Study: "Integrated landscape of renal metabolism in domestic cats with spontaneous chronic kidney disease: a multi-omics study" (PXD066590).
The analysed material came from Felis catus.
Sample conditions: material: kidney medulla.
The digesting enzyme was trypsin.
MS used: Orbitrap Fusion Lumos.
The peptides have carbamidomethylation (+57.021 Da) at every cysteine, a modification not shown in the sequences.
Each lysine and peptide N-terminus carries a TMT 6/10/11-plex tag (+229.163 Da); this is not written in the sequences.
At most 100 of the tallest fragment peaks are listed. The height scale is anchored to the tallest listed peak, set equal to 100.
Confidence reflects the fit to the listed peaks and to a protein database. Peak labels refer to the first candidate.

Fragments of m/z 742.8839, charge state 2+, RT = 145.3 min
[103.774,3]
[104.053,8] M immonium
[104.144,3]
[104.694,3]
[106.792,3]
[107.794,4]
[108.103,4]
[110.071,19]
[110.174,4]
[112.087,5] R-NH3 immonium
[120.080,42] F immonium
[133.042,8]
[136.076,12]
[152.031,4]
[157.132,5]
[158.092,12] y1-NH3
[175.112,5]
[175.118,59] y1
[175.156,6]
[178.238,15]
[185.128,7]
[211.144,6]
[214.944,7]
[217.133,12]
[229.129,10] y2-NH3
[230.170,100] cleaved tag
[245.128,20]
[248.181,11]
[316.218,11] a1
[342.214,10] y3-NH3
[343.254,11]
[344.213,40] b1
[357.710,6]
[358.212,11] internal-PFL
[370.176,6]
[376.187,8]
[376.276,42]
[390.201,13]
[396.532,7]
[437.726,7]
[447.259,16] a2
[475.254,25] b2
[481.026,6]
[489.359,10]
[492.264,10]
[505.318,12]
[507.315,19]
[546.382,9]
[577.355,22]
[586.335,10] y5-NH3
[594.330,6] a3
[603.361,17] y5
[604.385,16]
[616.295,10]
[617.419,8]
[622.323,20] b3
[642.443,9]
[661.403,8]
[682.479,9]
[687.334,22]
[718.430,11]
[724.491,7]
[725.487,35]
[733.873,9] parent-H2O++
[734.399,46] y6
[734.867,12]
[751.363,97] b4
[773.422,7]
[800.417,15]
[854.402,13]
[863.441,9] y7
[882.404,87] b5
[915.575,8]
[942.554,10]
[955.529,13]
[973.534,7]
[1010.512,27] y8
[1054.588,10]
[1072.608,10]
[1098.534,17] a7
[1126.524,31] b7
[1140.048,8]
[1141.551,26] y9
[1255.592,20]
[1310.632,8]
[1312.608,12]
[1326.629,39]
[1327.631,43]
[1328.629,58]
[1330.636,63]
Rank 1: NMFEMPFLAR 99%
Modifications: only the fixed ones
Molecular formula: C65[13C]4H106N15[15N]O16S2
Mass error: +0.9 ppm
Matched intensity: 47%
Bond coverage: 7 of 9
Source protein: Milk fat globule EGF and factor V/VIII domain containing (MFGE8, A0ABI7YUF9)